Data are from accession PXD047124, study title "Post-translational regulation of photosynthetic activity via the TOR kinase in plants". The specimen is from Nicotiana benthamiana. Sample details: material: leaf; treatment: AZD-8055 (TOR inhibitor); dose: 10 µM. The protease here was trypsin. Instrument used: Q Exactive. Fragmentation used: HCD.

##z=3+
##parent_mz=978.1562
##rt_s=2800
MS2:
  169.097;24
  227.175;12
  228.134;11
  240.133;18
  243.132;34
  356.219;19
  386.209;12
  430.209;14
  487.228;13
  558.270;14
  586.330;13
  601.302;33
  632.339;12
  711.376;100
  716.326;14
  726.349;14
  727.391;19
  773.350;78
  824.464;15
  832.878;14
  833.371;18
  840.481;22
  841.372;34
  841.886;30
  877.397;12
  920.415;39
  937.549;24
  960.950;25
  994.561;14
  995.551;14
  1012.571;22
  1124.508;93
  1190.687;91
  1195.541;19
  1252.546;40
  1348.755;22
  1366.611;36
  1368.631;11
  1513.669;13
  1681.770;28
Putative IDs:
1. IEIVGTNIATPAAPAFNGAFGFGDTNGGPR, almost certain
Modified residues: none
Elemental formula: C131H198N36O41
Monoisotopic mass: 2931.4515 Da
Share of listed intensity explained: 63%
Bond coverage: 17 of 29
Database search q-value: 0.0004
Observed mass: 2931.447 Da
Order taken from the database: I1-E2, V4-N7, A9-T10, P11-A13, F20-G21, T25-N26, G27-R30
Interpreted peaks: 386.21 -> y4+, 601.30 -> y6+, 716.33 -> y7+, 773.35 -> y8+, 920.42 -> y9+, 1124.51 -> y11+, 1195.54 -> y12+, 1252.55 -> y13+, 1366.61 -> y14+, 1513.67 -> y15+, 1681.77 -> y17+, 960.95 -> y20++, 243.13 -> b2+, 356.22 -> b3+, 727.39 -> b7+, 840.48 -> b8+, 1012.57 -> b10+, 1348.76 -> b14+, 832.88 -> y17-NH3++, 994.56 -> b10-H2O+, 995.55 -> b10-NH3+, 169.10 -> internal-PA, 228.13 -> internal-NI, 240.13 -> internal-PAA, 430.21 -> internal-PAFN, 487.23 -> internal-PAFNG